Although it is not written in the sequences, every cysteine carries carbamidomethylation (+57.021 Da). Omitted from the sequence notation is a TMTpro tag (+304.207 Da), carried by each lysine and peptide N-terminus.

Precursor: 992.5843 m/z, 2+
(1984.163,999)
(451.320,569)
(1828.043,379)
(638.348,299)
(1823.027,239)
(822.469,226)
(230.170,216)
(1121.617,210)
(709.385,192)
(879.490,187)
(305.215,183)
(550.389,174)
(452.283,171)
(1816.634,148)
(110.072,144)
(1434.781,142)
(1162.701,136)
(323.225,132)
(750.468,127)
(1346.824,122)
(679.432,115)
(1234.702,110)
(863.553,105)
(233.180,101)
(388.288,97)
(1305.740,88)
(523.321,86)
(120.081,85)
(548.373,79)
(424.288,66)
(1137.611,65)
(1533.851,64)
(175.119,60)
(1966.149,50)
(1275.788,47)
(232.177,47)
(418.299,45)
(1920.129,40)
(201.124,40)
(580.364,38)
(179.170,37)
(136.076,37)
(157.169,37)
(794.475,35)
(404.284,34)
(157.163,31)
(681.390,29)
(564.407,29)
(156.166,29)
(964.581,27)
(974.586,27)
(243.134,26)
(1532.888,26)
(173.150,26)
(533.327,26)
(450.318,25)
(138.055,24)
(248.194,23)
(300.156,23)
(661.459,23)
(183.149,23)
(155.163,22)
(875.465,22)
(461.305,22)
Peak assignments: {"451.320": "y1", "550.389": "y2", "679.432": "y3", "750.468": "y4", "863.553": "y5", "1162.701": "y8", "1275.788": "y9", "1346.824": "y10", "1532.888": "y12", "452.283": "b1", "523.321": "b2", "638.348": "b3", "709.385": "b4", "822.469": "b5", "879.490": "b6", "1121.617": "b8", "1234.702": "b9", "1305.740": "b10", "1434.781": "b11", "1533.851": "b12", "974.586": "y6-H2O", "424.288": "a1", "681.390": "a4", "794.475": "a5", "1984.163": "prec", "243.134": "int(LE)", "300.156": "int(DAL)", "120.081": "immonium F", "305.215": "whole tag"}
Possible peptides:
  FADALGLELAEVK	0.99
Modifications: only the fixed ones | Chemical formula: C79[13C]14H152N16[15N]4O26 | Explained intensity: 66% | Bonds covered: 11 of 12 | Protein: Protein phosphatase 1 regulatory subunit 3D (PPP1R3D, A0A9F2WJV7) | Position in protein: 121-133 | Measured neutral mass: 1983.154 Da

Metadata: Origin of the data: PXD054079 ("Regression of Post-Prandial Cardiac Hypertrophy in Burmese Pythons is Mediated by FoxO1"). This one is from Python bivittatus. The study asks how post-prandial cardiac hypertrophy in Burmese pythons regresses during fasting after a meal. Python ventricular tissue from several feeding timepoints (2 pythons per timepoint, 2 preparations per ventricle) was profiled by TMT-based proteomics alongside transcriptomics, and FoxO1 function was tested in cultured cardiomyocytes treated with post-fed python plasma. Experimental condition: material: heart ventricle tissue; mixed: pooled feeding timepoints (TMT multiplex). enzyme=trypsin. Run on Q Exactive HF-X. Peaks come from MaxQuant's processed lists, in which most multiply charged fragments are given as 1+.